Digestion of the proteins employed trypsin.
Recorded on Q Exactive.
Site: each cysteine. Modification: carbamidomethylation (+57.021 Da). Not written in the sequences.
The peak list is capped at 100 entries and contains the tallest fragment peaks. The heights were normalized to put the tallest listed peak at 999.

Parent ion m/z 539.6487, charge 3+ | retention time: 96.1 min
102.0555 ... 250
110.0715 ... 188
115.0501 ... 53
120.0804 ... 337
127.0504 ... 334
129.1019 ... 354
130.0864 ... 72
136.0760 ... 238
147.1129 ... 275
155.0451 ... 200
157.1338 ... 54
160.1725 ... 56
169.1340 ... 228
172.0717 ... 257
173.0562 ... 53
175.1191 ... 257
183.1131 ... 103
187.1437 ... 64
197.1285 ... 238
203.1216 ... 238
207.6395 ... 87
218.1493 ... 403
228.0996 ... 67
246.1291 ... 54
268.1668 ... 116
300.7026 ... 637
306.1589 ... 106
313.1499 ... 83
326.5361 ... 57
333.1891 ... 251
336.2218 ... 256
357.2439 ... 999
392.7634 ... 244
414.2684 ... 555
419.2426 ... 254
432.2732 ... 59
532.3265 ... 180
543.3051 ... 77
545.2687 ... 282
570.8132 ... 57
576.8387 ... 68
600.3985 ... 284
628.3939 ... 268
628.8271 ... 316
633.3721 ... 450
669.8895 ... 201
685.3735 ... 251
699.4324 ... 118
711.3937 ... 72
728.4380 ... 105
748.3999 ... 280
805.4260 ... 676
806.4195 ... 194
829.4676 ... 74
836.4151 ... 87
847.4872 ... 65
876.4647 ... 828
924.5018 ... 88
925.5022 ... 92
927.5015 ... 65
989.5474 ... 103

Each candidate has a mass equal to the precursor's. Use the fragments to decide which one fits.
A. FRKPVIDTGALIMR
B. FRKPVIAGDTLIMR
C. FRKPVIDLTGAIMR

The answer is B. Matched b and y ions: 9 for A, 12 for B and 7 for C.

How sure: 99%
Annotated peaks: 175.1191 -> y1 +R, 306.1589 -> y2 +M, 419.2426 -> y3 +I, 532.3265 -> y4 +L, 633.3721 -> y5 +T, 748.3999 -> y6 +D, 805.4260 -> y7 +G, 876.4647 -> y8 +A, 989.5474 -> y9 +I, 432.2732 -> b3 +FRK, 628.3939 -> b5 +PV, 543.3051 -> b10²⁺, 414.2684 -> b3-H2O, 600.3985 -> a5, 120.0804 -> immonium F